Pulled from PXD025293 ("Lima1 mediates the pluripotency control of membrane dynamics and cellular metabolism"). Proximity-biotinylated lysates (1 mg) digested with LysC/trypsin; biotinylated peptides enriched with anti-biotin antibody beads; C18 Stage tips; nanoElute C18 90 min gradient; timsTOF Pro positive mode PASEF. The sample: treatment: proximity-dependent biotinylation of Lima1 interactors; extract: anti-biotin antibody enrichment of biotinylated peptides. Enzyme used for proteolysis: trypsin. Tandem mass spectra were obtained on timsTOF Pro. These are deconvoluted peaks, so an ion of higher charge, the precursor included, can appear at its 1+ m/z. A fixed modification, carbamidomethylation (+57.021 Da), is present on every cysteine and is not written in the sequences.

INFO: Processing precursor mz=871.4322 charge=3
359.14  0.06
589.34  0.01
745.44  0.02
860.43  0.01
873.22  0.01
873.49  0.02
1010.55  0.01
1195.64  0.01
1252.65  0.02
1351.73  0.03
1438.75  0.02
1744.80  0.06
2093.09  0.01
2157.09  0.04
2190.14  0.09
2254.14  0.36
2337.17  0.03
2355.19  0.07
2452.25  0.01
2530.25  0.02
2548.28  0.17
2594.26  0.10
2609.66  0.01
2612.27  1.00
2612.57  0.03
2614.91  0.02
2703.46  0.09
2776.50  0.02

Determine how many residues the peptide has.
It contains 24 residues.

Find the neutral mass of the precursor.
M = (m/z − 1.00728) × 3 = 2611.275 Da.

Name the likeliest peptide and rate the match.
CPTPPM[+15.9949]M[+15.9949]TLISVGGQHQGVFGLPR (99%)

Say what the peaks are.
2612.27 (precursor+), 2254.14 (y21+), 2190.14 (y21-CH4SO+), 2355.19 (y22+), 359.14 (b3+), 2157.09 (y20+), 2337.17 (y22-H2O+), 1351.73 (y13+), 1252.65 (y12+), 873.49 (y8+), 1438.75 (y14+), 745.44 (y7+), 1010.55 (y9+), 2093.09 (y20-CH4SO+), 589.34 (y5+), 2452.25 (y23+), 1195.64 (y11+)